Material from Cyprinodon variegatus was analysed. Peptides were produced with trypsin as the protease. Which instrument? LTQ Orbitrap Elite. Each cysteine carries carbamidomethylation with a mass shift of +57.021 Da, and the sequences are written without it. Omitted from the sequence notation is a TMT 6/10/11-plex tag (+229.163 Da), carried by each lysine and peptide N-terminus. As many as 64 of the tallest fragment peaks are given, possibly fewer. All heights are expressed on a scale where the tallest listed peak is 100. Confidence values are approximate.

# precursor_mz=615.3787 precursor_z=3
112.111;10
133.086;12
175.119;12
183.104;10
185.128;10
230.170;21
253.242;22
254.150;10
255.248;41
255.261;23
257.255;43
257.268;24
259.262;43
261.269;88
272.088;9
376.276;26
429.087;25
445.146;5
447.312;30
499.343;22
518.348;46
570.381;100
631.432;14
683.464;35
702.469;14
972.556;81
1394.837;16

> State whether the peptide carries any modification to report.
Nope.

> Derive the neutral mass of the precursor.
Subtract 1.00728 from the m/z and multiply the result by 3: 1843.114 Da.

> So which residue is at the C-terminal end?
The residue is lysine (K).

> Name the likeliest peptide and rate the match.
GLVAISSDVAALAAK
Estimated probability: 0.99

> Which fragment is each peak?
- 376.276: y1 +K
- 447.312: y2 +A
- 518.348: y3 +A
- 631.432: y4 +L
- 702.469: y5 +A
- 499.343: b3 +GLV
- 570.381: b4 +A
- 683.464: b5 +I
- 972.556: b8 +SSD
- 185.128: AI internal
- 230.170: intact tag

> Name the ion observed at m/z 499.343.
The signal at m/z 499.343 corresponds to b3, namely the first 3 residues (GLV), charge 1+.